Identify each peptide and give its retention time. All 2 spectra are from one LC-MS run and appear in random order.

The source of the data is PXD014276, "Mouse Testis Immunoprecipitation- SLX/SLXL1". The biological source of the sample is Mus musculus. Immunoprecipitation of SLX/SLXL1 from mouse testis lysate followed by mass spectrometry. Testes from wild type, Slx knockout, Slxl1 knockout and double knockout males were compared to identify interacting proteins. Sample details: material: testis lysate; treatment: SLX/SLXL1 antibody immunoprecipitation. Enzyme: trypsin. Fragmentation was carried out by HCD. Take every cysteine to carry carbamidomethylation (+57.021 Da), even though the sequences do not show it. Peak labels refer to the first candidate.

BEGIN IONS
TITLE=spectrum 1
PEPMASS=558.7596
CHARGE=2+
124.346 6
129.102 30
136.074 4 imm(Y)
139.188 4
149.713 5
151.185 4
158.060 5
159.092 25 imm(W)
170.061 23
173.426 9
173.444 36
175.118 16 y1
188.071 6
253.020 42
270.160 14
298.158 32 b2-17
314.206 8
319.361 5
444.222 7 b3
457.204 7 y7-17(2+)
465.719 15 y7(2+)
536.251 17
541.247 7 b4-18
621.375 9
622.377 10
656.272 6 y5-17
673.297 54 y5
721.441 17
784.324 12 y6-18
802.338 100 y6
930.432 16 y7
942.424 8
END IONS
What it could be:
1) WKEN[+0.9840]GYYR | strong
Elution time: 47.5 minutes

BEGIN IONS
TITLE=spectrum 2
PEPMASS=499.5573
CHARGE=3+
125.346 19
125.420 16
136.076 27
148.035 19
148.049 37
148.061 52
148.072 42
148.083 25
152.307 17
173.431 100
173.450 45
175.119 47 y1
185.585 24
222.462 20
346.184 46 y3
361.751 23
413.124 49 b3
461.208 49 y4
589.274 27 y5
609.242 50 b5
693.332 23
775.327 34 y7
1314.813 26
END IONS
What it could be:
1) DHCPVLGEQN[+0.9840]GNR | very strong
Elution time: 46.0 minutes